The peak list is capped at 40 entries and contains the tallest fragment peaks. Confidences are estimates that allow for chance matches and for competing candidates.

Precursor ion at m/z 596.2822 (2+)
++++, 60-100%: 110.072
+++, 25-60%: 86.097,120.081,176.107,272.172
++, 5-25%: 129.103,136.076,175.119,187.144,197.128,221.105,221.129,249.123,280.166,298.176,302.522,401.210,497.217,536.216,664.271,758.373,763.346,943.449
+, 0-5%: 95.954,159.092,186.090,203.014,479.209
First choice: FTGQELDEPR
Confidence: probable
Elemental formula: C51H78N14O19; Error: -5.8 ppm; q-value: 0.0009; Observed mass: 1190.550 Da; Order not shown by the fragments: F1-T2, G3-Q4, E5-D7
Ion assignments: 86.097 is Imm-L/I; 120.081 is Imm-F; 175.119 is y(1); 221.129 is a(2); 249.123 is b(2); 272.172 is y(2); 401.210 is y(3); 758.373 is y(6); 943.449 is y(8)

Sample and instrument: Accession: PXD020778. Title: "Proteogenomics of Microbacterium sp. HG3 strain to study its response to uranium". The sample derives from Microbacterium sp. The study examines the proteome of Microbacterium sp. HG3 exposed to 10 µM uranyl nitrate compared with unexposed control cultures. Samples were taken 30 min, 4 h and 24 h after exposure, and spectra were searched against a protein database derived from the strain's complete genome. The sample: strain: HG3. Digestion: trypsin. The mass spectrometer was Q Exactive HF.